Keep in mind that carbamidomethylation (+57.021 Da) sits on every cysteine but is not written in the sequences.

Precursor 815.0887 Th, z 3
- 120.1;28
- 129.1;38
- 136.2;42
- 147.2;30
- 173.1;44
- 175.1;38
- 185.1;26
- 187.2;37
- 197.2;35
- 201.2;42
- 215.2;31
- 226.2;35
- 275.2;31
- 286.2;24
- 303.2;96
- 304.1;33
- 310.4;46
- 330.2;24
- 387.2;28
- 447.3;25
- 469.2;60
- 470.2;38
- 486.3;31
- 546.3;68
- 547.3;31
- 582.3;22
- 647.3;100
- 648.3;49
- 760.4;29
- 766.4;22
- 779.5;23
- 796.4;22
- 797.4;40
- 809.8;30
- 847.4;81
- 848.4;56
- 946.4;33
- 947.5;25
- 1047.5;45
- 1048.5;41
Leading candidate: ITLPQQDPSLM[+15.9949]GVTVSITGADQR
Est. probability: 0.90
Other candidates: none found
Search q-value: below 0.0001; Residues the ladder does not order: I1-T2, L3-D7, S9-V13, G19-D21
Fragment matches: 175.1 -> y_1, 303.2 -> y_2, 546.3 -> y_5, 647.3 -> y_6, 760.4 -> y_7, 847.4 -> y_8, 946.4 -> y_9, 1047.5 -> y_10, 215.2 -> b_2, 796.4 -> b_7, 447.3 -> b_8²⁺, 286.2 -> y_2-NH3, 197.2 -> b_2-H2O, 779.5 -> b_7-NH3, 187.2 -> a_2, 547.3 -> y_5 M+1, 648.3 -> y_6 M+1, 848.4 -> y_8 M+1, 947.5 -> y_9 M+1

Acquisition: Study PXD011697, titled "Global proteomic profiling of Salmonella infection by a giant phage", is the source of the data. Sample source (organism): Salmonella phage SPN3US. Sample conditions: material: cells; medium: M9CA medium with glucose. Digest: trypsin. Analysis was carried out on Orbitrap Fusion Lumos. Fragment tolerance: 0.5 m/z.